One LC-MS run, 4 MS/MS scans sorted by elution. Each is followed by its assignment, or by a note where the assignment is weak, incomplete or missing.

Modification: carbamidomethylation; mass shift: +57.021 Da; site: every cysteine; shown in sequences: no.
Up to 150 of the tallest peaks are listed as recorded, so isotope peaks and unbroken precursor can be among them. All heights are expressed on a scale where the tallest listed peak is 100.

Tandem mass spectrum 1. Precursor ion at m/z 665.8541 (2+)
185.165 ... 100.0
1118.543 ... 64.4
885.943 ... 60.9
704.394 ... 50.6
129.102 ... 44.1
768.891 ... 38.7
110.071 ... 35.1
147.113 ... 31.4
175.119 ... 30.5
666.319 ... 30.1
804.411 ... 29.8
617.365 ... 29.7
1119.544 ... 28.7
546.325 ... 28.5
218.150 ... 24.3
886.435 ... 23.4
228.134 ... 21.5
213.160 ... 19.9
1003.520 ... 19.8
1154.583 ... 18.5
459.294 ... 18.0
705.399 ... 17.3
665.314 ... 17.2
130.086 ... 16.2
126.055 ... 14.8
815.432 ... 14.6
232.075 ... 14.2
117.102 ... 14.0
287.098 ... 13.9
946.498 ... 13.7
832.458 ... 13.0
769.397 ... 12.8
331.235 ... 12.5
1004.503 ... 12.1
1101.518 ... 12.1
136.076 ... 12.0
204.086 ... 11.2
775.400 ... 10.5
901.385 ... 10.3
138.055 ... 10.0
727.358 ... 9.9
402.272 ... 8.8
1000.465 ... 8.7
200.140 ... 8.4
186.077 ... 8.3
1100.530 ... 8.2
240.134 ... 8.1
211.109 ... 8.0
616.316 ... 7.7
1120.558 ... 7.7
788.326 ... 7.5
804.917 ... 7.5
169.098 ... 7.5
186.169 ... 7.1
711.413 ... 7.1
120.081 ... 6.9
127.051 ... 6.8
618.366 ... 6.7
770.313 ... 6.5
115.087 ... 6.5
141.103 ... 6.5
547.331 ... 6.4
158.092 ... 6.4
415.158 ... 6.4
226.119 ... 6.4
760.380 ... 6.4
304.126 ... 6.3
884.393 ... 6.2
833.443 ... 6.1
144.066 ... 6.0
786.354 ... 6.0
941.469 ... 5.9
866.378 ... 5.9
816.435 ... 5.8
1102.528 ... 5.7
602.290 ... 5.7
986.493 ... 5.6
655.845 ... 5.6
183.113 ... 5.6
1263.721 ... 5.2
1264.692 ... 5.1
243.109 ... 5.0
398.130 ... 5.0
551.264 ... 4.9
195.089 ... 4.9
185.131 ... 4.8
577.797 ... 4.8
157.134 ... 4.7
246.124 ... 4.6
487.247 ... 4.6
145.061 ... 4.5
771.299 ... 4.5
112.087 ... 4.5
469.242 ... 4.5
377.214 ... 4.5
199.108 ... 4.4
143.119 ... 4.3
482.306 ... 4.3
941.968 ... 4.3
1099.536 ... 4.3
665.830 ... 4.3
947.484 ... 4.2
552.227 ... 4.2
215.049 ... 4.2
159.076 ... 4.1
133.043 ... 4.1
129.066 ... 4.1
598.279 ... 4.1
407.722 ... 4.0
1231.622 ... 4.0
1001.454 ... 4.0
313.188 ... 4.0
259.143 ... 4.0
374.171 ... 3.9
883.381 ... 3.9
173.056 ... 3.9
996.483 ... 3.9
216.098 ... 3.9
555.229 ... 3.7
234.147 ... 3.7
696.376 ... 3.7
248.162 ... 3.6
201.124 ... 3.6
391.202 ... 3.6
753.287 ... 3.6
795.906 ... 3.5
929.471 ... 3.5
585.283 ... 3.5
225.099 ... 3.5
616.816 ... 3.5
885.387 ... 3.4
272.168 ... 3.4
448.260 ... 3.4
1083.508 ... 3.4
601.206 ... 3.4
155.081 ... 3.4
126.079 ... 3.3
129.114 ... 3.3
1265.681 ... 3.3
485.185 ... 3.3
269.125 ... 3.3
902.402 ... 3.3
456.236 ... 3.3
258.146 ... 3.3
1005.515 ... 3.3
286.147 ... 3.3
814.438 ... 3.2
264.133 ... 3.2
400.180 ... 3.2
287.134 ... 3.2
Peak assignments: 147.113 y1+ +K, 218.150 y2+ +A, 331.235 y3+ +L, 402.272 y4+ +A, 459.294 y5+ +G, 546.325 y6+ +S, 617.365 y7+ +A, 704.394 y8+ +S, 832.458 y9+ +Q, 946.498 y10+ +N, 1003.520 y11+ +G, 1118.543 y12+ +N(deam), 1231.622 y13+ +L, 616.316 y13++, 213.160 b2+ +VL, 1000.465 b11+, 129.102 y1-H2O+, 130.086 y1-NH3+, 200.140 y2-H2O+, 201.124 y2-NH3+, 814.438 y9-H2O+, 815.432 y9-NH3+, 407.722 y9-H2O++, 929.471 y10-NH3+, 986.493 y11-NH3+, 1100.530 y12-H2O+, 1101.518 y12-NH3+, 551.264 y12-NH3++, 185.165 a2+, 127.051 internal SG-H2O, 129.066 internal GA, 145.061 internal SG, 159.076 internal SA, 173.056 internal N(deam)G, 216.098 internal QS, 243.109 internal NQ, 269.125 internal QSA-H2O, 287.098 internal N(deam)GN, 287.134 internal QSA, 313.188 internal GALA, 415.158 internal N(deam)GNQ, 186.169 a2+ 13C, 547.331 y6+ 13C, 616.816 y13++ 13C, 618.366 y7+ 13C, 705.399 y8+ 13C, 816.435 y9-NH3+ 13C, 1102.528 y12-NH3+ 13C, 1119.544 y12+ 13C
Rank 1: VLN(deam)GNQSASGALAK, 80% or VLNGN(deam)QSASGALAK, 15%
Too few site-determining ions to place the modification firmly.
Organism: Oryctolagus cuniculus

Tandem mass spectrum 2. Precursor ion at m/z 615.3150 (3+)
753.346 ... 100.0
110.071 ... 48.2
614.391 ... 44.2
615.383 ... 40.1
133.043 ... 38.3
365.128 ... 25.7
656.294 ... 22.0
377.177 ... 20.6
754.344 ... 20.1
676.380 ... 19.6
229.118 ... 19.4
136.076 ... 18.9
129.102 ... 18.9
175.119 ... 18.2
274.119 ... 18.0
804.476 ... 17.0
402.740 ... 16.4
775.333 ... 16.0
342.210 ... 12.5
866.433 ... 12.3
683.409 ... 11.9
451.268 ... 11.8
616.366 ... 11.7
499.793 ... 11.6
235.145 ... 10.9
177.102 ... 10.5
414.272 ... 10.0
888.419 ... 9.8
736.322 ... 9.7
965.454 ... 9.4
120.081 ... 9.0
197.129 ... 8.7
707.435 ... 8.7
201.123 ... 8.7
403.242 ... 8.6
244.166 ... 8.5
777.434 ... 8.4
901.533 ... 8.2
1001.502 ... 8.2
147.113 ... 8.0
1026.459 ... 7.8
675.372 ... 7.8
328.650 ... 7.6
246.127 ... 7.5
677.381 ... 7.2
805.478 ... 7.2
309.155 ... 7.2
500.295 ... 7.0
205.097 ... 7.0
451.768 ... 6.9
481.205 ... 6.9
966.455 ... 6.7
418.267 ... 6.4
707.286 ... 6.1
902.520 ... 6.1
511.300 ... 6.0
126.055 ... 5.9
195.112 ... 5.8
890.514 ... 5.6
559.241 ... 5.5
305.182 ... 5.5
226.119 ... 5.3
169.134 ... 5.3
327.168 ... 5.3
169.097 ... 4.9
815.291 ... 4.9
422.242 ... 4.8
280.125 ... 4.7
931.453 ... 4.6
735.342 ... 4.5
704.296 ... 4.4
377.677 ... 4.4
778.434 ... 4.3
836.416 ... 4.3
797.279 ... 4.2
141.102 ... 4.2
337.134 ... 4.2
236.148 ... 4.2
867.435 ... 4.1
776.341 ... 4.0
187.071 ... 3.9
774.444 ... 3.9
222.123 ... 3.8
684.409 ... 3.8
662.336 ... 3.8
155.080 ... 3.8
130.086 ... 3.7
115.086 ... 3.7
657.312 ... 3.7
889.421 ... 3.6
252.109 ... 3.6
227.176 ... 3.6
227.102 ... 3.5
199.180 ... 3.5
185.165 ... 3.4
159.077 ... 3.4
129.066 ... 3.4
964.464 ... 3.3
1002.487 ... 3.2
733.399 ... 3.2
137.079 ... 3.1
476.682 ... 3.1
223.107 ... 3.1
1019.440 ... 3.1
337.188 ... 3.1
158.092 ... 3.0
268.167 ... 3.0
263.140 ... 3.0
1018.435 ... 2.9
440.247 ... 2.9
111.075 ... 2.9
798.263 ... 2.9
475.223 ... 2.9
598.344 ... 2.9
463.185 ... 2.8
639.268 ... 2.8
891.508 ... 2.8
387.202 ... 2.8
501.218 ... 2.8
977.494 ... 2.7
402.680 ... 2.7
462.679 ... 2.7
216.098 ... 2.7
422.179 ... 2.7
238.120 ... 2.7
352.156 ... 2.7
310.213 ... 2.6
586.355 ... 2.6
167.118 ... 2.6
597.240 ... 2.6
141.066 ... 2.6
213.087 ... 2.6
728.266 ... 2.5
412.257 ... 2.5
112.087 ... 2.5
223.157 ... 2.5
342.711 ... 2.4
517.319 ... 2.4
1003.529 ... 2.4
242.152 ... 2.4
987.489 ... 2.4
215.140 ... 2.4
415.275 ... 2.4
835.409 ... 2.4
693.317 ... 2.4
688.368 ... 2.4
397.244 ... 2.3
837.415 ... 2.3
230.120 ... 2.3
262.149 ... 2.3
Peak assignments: 147.113 y1+ +K, 244.166 y2+ +P, 586.355 y6+, 683.409 y7+ +P, 342.210 y7++, 481.205 b4+, 402.680 b7++ +PEP, 1019.440 b10+ +ASG, 129.102 y1-H2O+, 130.086 y1-NH3+, 501.218 b10-H2O++, 735.342 b16-H2O++, 110.071 H immonium, 111.075 H immonium 13C, 342.711 y7++ 13C, 684.409 y7+ 13C
Rank 1: VN(deam)HEPEPASGAAPGATIPK, 40%

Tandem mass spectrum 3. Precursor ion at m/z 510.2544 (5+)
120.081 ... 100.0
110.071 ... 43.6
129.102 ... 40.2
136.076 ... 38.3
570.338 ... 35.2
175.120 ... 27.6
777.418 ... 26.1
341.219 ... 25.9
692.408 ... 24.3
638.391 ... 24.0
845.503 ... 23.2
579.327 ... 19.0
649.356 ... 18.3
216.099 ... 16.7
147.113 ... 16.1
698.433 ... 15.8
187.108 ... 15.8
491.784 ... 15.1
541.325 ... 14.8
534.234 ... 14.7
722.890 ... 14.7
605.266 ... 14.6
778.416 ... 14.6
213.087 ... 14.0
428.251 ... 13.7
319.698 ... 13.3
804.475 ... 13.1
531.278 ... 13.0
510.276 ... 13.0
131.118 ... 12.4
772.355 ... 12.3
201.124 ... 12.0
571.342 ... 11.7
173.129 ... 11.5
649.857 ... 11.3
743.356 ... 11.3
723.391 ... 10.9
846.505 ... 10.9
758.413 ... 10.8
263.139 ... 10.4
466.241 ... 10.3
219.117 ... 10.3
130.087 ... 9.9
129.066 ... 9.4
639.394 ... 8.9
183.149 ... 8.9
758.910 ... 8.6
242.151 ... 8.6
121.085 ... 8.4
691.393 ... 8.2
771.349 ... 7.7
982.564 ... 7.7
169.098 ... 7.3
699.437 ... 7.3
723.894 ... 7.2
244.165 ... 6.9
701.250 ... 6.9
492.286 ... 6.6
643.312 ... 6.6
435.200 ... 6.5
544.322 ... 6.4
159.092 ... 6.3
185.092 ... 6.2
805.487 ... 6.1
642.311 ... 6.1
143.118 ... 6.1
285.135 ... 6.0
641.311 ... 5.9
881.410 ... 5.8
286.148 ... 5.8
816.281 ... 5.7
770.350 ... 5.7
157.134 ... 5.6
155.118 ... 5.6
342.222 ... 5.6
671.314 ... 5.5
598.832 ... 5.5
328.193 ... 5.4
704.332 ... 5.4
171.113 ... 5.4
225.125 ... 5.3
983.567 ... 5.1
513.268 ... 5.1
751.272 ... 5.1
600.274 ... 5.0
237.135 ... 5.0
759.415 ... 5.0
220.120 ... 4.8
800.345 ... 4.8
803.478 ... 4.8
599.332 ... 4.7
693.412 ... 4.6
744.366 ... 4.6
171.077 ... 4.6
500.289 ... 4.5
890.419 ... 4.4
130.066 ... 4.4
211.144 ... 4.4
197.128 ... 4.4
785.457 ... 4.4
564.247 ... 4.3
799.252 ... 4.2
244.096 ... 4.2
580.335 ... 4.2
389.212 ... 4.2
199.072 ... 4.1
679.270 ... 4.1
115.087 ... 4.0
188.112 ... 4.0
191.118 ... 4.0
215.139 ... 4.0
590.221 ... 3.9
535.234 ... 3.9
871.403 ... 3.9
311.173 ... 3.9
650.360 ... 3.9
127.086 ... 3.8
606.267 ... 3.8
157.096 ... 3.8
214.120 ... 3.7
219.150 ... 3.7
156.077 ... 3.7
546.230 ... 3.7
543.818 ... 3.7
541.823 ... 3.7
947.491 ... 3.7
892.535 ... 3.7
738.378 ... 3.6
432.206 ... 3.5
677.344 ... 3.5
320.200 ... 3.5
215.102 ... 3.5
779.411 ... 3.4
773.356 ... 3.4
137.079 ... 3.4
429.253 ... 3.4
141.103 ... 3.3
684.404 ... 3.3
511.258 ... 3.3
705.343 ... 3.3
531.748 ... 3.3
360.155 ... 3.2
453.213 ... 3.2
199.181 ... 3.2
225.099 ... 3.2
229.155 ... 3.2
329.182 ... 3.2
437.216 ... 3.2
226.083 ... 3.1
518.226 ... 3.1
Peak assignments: 175.120 y1+ +R, 570.338 y5+, 698.433 y6+ +K, 845.503 y7+ +F, 982.564 y8+ +H, 491.784 y8++, 328.193 y8+++, 598.832 y10++ +DV, 649.356 y11++ +T, 722.890 y12++ +F, 758.413 y13++ +A, 677.344 y17+++, 214.120 b2+ +VN, 453.213 internal TDVH, 110.071 H immonium, 120.081 F immonium, 136.076 Y immonium, 121.085 F immonium 13C, 137.079 Y immonium 13C, 492.286 y8++ 13C, 571.342 y5+ 13C, 599.332 y10++ 13C, 649.857 y11++ 13C, 650.360 y11++ 13C2, 699.437 y6+ 13C, 723.391 y12++ 13C, 723.894 y12++ 13C2, 758.910 y13++ 13C, 759.415 y13++ 13C2, 846.505 y7+ 13C, 983.567 y8+ 13C
Rank 1: VNESSHYDVAFTDVHFKPGQIR selected as M+1, 98%
Monoisotopic mass: 2545.2350 Da
Cleavages seen: 11 of 21
Organism: Oryctolagus cuniculus

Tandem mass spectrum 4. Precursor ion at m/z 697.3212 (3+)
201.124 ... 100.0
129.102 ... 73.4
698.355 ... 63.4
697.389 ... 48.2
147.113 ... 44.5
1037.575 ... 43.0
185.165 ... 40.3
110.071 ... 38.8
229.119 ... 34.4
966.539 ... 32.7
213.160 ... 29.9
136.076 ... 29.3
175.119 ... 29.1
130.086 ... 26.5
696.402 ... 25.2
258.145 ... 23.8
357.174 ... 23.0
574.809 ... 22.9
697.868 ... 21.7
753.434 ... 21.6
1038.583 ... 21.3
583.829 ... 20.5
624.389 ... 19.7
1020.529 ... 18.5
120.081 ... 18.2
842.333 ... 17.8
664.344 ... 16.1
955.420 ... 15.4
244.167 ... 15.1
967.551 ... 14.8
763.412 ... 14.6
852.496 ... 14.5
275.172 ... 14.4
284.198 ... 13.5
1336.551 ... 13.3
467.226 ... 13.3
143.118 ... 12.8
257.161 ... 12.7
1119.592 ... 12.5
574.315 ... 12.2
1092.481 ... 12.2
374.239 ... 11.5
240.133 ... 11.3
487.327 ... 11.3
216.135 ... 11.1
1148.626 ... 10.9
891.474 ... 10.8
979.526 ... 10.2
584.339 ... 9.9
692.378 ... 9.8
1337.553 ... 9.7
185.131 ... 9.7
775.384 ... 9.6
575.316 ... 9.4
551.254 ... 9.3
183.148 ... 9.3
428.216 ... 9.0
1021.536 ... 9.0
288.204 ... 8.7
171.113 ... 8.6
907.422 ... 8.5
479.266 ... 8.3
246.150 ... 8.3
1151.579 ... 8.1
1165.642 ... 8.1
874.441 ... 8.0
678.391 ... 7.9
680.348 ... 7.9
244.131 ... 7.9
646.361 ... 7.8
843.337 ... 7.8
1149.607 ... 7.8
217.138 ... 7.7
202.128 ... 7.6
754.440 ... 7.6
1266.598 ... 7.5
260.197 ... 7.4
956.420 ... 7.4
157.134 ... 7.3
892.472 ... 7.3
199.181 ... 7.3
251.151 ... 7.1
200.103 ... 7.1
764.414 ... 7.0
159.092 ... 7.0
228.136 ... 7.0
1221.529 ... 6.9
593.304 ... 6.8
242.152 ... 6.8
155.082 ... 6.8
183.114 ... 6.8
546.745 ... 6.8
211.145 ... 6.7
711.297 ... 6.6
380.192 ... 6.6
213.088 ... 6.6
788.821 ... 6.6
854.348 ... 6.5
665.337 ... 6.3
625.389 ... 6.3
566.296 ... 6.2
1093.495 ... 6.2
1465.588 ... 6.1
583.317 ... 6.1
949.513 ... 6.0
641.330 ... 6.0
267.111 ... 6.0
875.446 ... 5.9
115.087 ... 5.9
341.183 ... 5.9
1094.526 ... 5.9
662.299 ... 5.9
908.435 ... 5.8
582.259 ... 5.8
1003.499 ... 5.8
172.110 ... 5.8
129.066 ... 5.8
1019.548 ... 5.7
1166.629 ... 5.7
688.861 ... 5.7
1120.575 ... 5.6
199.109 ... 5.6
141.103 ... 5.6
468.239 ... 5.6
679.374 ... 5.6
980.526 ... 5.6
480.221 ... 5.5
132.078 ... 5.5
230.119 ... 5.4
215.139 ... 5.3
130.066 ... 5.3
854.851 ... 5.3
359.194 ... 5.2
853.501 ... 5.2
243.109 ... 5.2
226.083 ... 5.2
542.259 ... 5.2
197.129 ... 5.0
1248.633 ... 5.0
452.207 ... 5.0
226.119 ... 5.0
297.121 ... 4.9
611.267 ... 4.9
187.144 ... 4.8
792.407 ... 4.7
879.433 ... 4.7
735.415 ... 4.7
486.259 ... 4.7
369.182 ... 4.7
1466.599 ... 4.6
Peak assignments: 175.119 y1+ +R, 467.226 y3+ +YE, 582.259 y4+ +D, 711.297 y5+ +E, 842.333 y6+ +M, 955.420 y7+ +L, 1092.481 y8+ +H, 546.745 y8++, 1221.529 y9+ +E, 611.267 y9++, 1336.551 y10+ +N(deam), 1465.588 y11+ +E, 854.348 y13++ +NQ, 213.160 b2+ +VL, 284.198 b3+ +A, 1248.633 b11+, 788.821 y12-NH3++, 185.165 a2+, 380.192 internal EHL, 110.071 H immonium, 136.076 Y immonium, 843.337 y6+ 13C, 854.851 y13++ 13C, 956.420 y7+ 13C, 1337.553 y10+ 13C, 1466.599 y11+ 13C
Rank 1: VLAVNQEN(deam)EHLMEDYER, 95%
Monoisotopic mass: 2088.9422 Da
Cleavages seen: 13 of 16
Organism: Oryctolagus cuniculus

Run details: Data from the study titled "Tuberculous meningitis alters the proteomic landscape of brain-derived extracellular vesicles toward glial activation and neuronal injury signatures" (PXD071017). Sample from Oryctolagus cuniculus. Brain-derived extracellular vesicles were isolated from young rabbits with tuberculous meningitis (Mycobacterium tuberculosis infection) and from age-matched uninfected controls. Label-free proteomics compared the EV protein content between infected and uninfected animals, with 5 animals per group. The enzyme used for digestion was trypsin. MS used: Orbitrap Exploris 240.